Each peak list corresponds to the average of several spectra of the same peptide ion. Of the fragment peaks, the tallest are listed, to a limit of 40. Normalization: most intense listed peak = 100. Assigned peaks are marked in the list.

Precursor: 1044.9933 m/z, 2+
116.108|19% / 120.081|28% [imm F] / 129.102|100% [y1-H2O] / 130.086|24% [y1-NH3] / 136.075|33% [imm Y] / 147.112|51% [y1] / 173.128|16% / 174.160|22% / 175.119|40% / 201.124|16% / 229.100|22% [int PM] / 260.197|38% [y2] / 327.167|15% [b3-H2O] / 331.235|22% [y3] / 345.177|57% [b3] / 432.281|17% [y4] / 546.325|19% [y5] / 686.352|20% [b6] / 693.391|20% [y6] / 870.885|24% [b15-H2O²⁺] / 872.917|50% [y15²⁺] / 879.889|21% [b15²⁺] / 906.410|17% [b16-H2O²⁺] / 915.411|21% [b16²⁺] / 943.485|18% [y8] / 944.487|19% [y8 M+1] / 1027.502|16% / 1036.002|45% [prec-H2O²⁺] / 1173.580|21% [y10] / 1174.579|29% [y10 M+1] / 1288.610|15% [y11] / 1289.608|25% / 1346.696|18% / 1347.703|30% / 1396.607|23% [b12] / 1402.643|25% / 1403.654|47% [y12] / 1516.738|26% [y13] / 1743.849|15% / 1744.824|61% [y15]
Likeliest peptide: KSEPMLN[+0.9840]DTESYFNTAIK, probability 99%
Mods: deamidation on N7 | Chemical formula: C91H141N21O33S | Backbone bonds with an ion: 12 of 17 | Organism: Escherichia coli | Order not shown by the fragments: K1-E3, P4-M5, T9-E10, S11-Y12

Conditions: Species sampled: Escherichia coli. Acquired with HCD fragmentation.